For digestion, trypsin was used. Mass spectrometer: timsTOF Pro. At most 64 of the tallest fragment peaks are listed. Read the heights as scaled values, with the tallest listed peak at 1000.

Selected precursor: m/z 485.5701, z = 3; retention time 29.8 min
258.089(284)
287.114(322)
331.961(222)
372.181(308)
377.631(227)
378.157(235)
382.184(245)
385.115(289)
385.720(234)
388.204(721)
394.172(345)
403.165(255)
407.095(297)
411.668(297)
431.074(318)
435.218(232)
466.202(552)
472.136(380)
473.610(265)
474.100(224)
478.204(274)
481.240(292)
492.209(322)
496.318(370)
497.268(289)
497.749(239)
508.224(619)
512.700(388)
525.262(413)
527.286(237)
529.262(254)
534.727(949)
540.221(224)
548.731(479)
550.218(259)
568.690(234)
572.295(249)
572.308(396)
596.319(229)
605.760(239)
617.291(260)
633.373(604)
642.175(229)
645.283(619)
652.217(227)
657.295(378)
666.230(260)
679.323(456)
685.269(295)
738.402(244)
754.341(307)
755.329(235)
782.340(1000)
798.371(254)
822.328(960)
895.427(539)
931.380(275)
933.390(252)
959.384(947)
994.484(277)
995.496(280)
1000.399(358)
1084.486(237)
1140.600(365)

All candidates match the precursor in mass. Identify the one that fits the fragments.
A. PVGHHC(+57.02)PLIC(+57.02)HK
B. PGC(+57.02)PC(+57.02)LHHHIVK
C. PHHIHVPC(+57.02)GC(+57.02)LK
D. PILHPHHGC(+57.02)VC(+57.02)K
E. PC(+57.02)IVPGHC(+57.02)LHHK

The answer is B.

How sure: very high
Peaks accounted for: 287.114 (a3) | 385.720 (y6(2+)) | 388.204 (int(LHH)) | 411.668 (b7(2+)) | 496.318 (y4) | 508.224 (int(PC(+57.02)LH)) | 525.262 (int(LHHH)) | 548.731 (b9(2+)) | 633.373 (y5) | 645.283 (int(PC(+57.02)LHH)) | 679.323 (y11(2+)) | 685.269 (b6) | 782.340 (int(PC(+57.02)LHHH)) | 822.328 (b7) | 959.384 (b8) | 1140.600 (y9)